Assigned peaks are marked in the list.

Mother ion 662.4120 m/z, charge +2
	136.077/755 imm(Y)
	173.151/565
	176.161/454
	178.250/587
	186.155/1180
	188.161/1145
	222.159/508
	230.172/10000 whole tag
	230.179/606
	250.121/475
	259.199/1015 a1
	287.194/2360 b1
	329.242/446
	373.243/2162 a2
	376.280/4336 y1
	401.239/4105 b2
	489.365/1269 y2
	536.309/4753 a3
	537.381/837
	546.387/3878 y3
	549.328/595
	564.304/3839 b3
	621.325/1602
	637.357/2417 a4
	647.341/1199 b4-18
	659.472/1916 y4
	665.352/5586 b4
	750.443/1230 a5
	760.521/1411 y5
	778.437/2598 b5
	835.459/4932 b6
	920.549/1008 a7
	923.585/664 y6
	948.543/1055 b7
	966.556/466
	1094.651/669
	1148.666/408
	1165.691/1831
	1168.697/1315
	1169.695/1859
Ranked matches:
1. [TMT6plex]-GNYTLGIK[TMT6plex] (confidence 0.99)
Share of listed intensity explained: 80%
Backbone bonds with an ion: 7 of 7
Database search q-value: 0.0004
Protein: Large ribosomal subunit protein uL5 (rplE, B8G1X8)
Taxon: Desulfitobacterium hafniense
Precursor neutral mass: 1322.809 Da
Order taken from the database: none

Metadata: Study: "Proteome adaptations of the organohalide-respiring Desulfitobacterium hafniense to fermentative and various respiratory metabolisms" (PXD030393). organism=Desulfitobacterium hafniense DCB-2. The sample: strain: DCB-2; material: cells; extract: OFF-Gel peptide fraction; fraction: 12. enzyme=trypsin. The instrument in this experiment was Orbitrap Fusion Lumos; ions were fragmented by HCD.